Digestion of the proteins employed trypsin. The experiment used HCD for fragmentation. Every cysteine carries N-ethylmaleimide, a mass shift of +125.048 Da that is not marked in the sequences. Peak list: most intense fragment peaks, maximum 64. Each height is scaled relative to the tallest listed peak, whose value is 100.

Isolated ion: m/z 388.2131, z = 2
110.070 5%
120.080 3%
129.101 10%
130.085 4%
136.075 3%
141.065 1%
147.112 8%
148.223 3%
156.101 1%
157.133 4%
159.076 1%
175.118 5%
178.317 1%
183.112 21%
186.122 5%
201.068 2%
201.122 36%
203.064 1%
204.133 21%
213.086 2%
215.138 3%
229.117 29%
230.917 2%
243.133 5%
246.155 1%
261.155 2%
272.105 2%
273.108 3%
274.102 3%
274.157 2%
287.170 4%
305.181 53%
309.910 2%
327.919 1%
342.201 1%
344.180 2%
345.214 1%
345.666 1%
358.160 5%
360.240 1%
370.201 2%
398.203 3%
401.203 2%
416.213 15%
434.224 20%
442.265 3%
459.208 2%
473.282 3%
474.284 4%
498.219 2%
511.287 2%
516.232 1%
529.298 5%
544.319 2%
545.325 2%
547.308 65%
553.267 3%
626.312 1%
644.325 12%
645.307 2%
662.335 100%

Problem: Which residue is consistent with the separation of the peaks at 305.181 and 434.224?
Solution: The two peaks differ by 129.043; this matches glutamate (E), residue mass 129.043.

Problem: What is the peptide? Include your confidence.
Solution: LDLETGK
Probability correct: 0.99

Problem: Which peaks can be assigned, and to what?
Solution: 129.101 = y1-18; 130.085 = y1-17; 141.065 = internal TG-18; 147.112 = y1; 159.076 = internal TG; 186.122 = y2-18; 201.122 = a2; 204.133 = y2; 215.138 = internal LE-28; 229.117 = b2; 243.133 = internal LE; 274.157 = y5^2+; 287.170 = y3-18; 305.181 = y3; 342.201 = b3; 344.180 = internal LET; 358.160 = internal DLE; 401.203 = internal LETG; 416.213 = y4-18; 434.224 = y4; 459.208 = internal DLET; 529.298 = y5-18; 547.308 = y5; 644.325 = y6-18; 645.307 = y6-17; 662.335 = y6

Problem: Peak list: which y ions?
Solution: y1, y2, y3, y4, y5 and y6.